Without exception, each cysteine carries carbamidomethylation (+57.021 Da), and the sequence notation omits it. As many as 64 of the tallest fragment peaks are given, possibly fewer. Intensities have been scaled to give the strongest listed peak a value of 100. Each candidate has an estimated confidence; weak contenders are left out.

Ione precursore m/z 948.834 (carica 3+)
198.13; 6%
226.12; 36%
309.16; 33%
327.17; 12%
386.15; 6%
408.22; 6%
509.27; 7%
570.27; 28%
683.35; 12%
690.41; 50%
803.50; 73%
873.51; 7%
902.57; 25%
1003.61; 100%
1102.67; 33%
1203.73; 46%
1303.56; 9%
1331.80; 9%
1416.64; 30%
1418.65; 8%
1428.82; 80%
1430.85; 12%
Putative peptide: ACGPAILTQEDM[Oxidation]LPQTVTVLSTLITR
Assignment confidence: very likely
Modified residues: oxidation on M12; Molecular formula: C122H210N32O41S2; Bond coverage: 11 of 25
Annotation:
- y6, 690.41
- y7, 803.50
- y8, 902.57
- y9, 1003.61
- y10, 1102.67
- y11, 1203.73
- b4, 386.15
- b6, 570.27
- b7, 683.35
- b12, 1303.56
- b13, 1416.64
- PQ internal, 226.12
- PQT-H2O internal, 309.16
- PQT internal, 327.17

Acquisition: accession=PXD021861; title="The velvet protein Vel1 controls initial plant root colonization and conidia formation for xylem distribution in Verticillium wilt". Sample organism: Verticillium dahliae JR2. Sample conditions: strain: JR2; material: mycelium; medium: potato dextrose medium; time: 72 h growth; extract: GFP-Trap affinity pull-down. Proteins were proteolysed with trypsin. Measured on Q Exactive HF. Where isotope peaks gave a fragment's charge, it was converted to its singly charged m/z.